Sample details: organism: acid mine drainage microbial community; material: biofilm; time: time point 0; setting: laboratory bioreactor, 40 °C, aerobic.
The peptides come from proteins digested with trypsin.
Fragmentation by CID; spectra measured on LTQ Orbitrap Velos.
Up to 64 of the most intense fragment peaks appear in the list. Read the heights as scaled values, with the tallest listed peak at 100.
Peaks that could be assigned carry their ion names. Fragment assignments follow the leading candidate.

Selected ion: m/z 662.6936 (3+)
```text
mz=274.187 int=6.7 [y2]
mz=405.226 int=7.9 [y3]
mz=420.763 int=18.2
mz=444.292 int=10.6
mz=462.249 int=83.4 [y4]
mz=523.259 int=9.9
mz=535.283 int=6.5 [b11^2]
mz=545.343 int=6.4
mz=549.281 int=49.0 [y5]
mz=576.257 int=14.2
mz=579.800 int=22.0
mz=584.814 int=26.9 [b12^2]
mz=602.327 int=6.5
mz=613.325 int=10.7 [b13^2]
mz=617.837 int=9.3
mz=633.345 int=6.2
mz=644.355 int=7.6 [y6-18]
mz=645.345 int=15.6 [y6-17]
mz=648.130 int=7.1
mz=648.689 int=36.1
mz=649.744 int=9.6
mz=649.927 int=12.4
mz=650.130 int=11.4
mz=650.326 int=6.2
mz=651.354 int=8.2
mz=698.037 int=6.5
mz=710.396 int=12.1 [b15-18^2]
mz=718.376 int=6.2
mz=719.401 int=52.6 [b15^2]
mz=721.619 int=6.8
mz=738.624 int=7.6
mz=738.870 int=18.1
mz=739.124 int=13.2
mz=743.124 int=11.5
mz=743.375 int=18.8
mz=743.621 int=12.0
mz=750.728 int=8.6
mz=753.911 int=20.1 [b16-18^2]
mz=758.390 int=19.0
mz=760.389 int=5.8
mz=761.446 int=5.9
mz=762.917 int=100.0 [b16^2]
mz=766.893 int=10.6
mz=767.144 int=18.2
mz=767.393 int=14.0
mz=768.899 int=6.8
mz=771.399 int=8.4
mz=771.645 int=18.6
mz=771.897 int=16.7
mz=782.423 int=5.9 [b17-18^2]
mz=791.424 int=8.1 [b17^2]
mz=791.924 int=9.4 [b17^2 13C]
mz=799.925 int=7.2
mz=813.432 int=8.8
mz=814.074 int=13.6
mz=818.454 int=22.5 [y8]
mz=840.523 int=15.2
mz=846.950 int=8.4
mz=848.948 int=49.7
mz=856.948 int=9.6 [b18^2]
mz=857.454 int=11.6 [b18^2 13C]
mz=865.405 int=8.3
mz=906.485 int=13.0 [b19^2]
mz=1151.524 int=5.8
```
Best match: GKGATLTDPEVVGVLSGMVR, high, 90%
PTMs: none; Monoisotopic mass: 1985.0616 Da; Cleavages seen: 8 of 19; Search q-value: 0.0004